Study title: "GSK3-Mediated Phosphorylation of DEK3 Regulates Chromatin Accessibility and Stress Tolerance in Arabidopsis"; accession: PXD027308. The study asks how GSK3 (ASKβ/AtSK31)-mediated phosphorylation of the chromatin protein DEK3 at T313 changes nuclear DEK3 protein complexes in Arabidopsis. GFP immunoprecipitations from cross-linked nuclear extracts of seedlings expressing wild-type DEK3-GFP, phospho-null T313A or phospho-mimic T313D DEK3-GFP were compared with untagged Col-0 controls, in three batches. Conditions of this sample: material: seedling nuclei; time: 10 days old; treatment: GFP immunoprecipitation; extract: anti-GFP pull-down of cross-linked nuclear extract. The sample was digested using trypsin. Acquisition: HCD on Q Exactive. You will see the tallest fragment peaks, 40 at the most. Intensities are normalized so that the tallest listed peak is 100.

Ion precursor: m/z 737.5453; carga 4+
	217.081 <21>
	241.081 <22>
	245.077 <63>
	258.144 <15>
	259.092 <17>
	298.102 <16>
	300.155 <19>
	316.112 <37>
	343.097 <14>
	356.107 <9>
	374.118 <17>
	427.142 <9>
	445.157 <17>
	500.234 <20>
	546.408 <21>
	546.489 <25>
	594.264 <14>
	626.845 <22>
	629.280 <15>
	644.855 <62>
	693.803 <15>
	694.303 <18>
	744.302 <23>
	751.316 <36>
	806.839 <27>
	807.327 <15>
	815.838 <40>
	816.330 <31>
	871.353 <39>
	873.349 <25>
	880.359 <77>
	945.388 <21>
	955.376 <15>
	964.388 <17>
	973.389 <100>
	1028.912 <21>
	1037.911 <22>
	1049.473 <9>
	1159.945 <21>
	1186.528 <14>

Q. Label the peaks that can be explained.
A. int(DE-CO) (217.081), int(EE-H2O) (241.081), int(DE) (245.077), y(2)-H2O (258.144), int(EE) (259.092), int(ADE-H2O) (298.102), b(3) (300.155), int(ADE) (316.112), int(EDE-H2O) (356.107), int(EDE) (374.118), int(DEAE) (445.157), b(5) (500.234), b(6) (629.280), y(11)²⁺ (693.803), y(11)²⁺ 13C (694.303), b(7) (744.302), y(12)²⁺ (751.316), y(13)-H2O²⁺ (806.839), y(13)-NH3²⁺ (807.327), y(13)²⁺ (815.838), y(14)-H2O²⁺ (871.353), b(8) (873.349), y(14)²⁺ (880.359), y(16)-H2O²⁺ (964.388), y(16)²⁺ (973.389), y(17)-H2O²⁺ (1028.912), y(17)²⁺ (1037.911), y(19)²⁺ (1159.945), y(9) (1186.528)

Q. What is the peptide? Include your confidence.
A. LADEAEDEEGEEEDAEHEEEEEKEK [0.99]

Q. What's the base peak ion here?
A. Assignment for m/z 973.389: y(16)²⁺, i.e. the last 16 residues (GEEEDAEHEEEEEKEK), charge 2+.

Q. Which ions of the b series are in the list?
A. b3, b5, b6, b7 and b8.